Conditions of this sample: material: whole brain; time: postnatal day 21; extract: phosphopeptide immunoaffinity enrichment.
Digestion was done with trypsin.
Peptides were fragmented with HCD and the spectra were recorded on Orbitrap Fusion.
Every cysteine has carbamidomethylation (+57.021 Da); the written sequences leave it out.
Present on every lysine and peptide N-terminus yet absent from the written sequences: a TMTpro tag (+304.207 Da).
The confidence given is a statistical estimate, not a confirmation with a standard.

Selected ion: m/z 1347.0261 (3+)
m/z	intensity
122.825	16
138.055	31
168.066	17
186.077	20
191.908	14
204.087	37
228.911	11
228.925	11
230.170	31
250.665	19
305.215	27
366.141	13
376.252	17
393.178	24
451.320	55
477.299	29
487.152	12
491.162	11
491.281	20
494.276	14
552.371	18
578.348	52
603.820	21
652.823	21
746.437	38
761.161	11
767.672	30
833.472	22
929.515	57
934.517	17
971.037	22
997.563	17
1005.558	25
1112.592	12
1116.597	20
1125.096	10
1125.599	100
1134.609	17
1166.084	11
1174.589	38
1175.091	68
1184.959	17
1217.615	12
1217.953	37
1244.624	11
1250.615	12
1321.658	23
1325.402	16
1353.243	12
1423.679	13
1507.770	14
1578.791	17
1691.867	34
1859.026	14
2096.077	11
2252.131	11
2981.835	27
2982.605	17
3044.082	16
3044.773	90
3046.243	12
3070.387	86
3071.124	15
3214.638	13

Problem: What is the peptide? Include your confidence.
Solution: ATTPASTANSDVSAIPPDT(ph)PSKEDNEGFVK - very strong, 98%

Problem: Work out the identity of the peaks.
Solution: 1125.599 -> y15-H3PO4++, 1175.091 -> y15++ isotope, 929.515 -> y11++, 451.320 -> y1+, 578.348 -> b3+, 746.437 -> b5+, 1174.589 -> y15++, 1691.867 -> b15+, 477.299 -> b2+, 305.215 -> tag ion, 1005.558 -> b8+, 1321.658 -> b11+, 971.037 -> y12-H3PO4++, 833.472 -> b6+, 934.517 -> b7+, 376.252 -> b1+, 997.563 -> y6+, 1578.791 -> b14+, 1507.770 -> b13+, 1112.592 -> y7+, 1166.084 -> y15-NH3++

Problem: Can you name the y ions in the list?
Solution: y1, y6, y7, y11 and y15.

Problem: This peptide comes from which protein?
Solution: C-Jun-amino-terminal kinase-interacting protein 4 (Spag9, Q58A65), residues 274 to 303.

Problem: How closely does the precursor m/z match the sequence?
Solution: Calculation gives m/z 1347.0170, hence an error of +6.7 ppm.